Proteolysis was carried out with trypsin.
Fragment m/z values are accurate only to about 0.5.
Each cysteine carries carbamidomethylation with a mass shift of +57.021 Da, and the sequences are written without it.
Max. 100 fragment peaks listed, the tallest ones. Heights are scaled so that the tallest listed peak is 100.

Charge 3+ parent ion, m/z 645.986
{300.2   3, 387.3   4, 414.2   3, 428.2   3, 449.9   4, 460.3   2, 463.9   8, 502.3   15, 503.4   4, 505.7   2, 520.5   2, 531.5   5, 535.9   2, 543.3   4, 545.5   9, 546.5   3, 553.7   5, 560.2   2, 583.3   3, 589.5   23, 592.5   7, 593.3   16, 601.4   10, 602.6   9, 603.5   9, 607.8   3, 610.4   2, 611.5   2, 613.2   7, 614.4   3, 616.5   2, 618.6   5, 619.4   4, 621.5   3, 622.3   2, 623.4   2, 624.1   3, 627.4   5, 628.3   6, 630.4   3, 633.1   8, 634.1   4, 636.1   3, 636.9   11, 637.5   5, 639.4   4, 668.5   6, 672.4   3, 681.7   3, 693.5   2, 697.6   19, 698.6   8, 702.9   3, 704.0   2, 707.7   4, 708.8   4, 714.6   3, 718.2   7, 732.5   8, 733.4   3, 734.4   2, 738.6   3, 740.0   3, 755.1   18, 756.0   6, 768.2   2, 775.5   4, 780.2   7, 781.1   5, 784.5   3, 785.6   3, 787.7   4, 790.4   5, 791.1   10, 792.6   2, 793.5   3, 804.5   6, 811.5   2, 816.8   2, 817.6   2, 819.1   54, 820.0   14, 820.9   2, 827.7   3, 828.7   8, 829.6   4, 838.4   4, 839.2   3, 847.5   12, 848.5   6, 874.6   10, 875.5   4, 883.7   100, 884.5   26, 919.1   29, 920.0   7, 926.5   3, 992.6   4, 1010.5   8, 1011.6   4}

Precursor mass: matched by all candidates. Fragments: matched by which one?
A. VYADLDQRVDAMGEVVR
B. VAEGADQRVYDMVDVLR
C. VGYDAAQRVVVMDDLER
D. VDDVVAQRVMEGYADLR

Answer: B (VAEGADQRVYDMVDVLR). Matched b and y ions per candidate: 5 for A, 26 for B, 4 for C and 4 for D.

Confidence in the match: almost certain
Annotated peaks: 883.7 is y15^2+ | 819.1 is y14^2+ | 919.1 is y16^2+ | 589.5 is y15^3+ | 697.6 is y11^2+ | 755.1 is y12^2+ | 502.3 is y4 | 847.5 is y7 | 601.4 is y5 | 874.6 is y15-H2O^2+ | 545.5 is b10^2+ | 463.9 is b9^2+ | 1010.5 is y8 | 732.5 is y6 | 848.5 is y7 13C | 1011.6 is y8 13C | 503.4 is y4 13C | 387.3 is y3 | 543.3 is b6 | 733.4 is y6 13C | 428.2 is b5 | 926.5 is b9 | 300.2 is b3